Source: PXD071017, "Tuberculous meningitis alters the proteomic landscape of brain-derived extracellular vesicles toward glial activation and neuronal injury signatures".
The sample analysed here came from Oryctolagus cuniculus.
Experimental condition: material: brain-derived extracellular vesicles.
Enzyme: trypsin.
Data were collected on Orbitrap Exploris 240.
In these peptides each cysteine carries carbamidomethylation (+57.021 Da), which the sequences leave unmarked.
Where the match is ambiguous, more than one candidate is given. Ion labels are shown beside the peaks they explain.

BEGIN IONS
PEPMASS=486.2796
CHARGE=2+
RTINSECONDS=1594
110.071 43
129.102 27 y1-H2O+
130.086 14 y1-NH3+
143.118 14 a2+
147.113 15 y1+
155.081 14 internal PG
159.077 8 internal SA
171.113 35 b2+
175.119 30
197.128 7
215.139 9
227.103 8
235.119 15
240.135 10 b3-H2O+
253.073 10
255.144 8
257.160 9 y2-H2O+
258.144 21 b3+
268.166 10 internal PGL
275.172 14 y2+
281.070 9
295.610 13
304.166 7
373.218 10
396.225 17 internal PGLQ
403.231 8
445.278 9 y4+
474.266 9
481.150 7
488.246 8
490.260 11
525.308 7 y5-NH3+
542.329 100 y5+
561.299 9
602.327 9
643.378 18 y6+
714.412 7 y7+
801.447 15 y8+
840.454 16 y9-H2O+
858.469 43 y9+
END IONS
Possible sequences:
  IGSATPGLQK (prob. 0.99)
Elemental formula: C42H74N12O14 | Calculated monoisotopic mass: 970.5447 Da | Mass error: -0.1 ppm | Protein match: Carbonic anhydrase 2 (CA2, P00919) | Location: 149-158 | Order taken from the database: G7-L8